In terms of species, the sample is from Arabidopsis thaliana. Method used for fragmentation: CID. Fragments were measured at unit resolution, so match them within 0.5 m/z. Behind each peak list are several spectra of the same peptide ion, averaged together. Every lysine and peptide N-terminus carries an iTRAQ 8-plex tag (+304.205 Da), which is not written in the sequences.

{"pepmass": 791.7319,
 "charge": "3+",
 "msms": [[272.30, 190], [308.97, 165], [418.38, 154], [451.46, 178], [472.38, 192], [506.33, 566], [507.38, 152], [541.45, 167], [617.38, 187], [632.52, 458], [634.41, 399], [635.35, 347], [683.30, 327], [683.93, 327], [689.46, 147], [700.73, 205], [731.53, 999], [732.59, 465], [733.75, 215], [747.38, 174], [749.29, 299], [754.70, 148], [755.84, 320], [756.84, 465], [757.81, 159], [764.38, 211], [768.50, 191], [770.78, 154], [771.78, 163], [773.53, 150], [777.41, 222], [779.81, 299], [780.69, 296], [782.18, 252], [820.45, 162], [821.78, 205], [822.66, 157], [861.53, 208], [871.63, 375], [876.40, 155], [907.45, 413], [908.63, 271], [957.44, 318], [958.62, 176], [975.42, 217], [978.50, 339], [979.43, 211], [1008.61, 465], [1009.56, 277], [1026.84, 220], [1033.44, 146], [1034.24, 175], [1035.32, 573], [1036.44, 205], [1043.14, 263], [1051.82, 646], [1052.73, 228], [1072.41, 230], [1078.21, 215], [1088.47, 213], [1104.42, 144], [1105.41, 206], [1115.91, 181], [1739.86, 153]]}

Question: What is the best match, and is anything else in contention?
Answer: LVDVPEMNYTSADQPHPR
Probability correct: 99%

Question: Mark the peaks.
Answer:
y2	272.30
b1	418.38
y4	506.33
y4 iso1	507.38
y5-NH3	617.38
b3	632.52
y5	634.41
b9 2+	683.30
b4	731.53
b4 iso1	732.59
y6	749.29
y13-H2O 2+	764.38
b11-H2O 2+	768.50
y13 2+	773.53
b11 2+	777.41
y7	820.45
y14 2+	821.78
b13-H2O 2+	861.53
y15 2+	871.63
y8	907.45
y8 iso1	908.63
b6	957.44
b6 iso1	958.62
y17 2+	978.50
y9	1008.61
y9 iso1	1009.56
b16 2+	1051.82
b7	1088.47
b13	1739.86